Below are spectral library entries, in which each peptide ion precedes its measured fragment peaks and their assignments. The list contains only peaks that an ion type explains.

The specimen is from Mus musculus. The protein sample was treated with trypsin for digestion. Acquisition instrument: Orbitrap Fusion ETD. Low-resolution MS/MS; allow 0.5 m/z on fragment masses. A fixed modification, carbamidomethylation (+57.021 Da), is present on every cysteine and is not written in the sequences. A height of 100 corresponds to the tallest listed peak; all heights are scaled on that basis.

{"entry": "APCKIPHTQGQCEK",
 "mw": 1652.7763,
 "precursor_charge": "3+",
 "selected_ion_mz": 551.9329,
 "mz_array": [276.12, 425.73, 453.37, 494.35, 517.39, 528.58, 542.31, 599.21, 743.40, 792.00, 804.40, 850.29],
 "intensity_array": [18, 17, 42, 39, 33, 100, 53, 14, 20, 18, 23, 26],
 "assignment": ["y2", "y7++", "b8++", "y8++", "b9++", "y13+++", "a5 or y9++", "y10++", "y12++", "y13++", "b7", "y7"]}
How sure: 99%

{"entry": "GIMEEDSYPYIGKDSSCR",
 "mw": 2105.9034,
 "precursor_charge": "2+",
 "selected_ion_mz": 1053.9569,
 "mz_array": [509.15, 624.25, 717.03, 762.11, 809.28, 810.18, 897.30, 922.49, 923.30, 925.38, 968.91, 1182.50, 1183.47, 1345.57, 1432.59, 1433.76, 1483.78, 1598.65, 1599.67],
 "intensity_array": [12, 11, 10, 32, 50, 10, 14, 17, 11, 12, 12, 100, 65, 11, 22, 14, 25, 10, 10],
 "assignment": ["y4", "y5", "y12++", "b7", "y7", "y7 isotope", "a8", "y8", "y8 isotope", "b8", "y16++", "y10", "y10 isotope", "y11", "y12", "y12 isotope", "b13", "b14", "b14 isotope"]}
How sure: 99%